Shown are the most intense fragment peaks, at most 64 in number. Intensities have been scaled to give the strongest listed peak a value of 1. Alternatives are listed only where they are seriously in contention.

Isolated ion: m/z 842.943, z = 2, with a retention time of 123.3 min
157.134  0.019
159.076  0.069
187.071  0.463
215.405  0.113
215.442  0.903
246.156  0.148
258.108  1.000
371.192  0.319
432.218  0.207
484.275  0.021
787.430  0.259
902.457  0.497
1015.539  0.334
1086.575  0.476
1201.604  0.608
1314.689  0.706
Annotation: 246.156 is y2 +AR; 432.218 is y4 +GE; 787.430 is y7 +ELL; 902.457 is y8 +D; 1015.539 is y9 +I; 1086.575 is y10 +A; 1201.604 is y11 +D; 1314.689 is y12 +L; 187.071 is b2 +DA; 258.108 is b3 +A; 371.192 is b4 +I; 484.275 is b5 +L; 159.076 is a2
Proposed peptide: DAAILDAIDELLGEAR (99%)
Calculated mass: 1683.8679 Da | Intensity explained: 83% | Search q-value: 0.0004 | Precursor neutral mass: 1683.871 Da

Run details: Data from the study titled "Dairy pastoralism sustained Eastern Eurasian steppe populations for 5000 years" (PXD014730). Recorded for this sample: organism: Homo sapiens (ancient); material: dental calculus; extract: demineralized, SP3 protein extraction. Enzyme: trypsin. These spectra were measured on Q Exactive.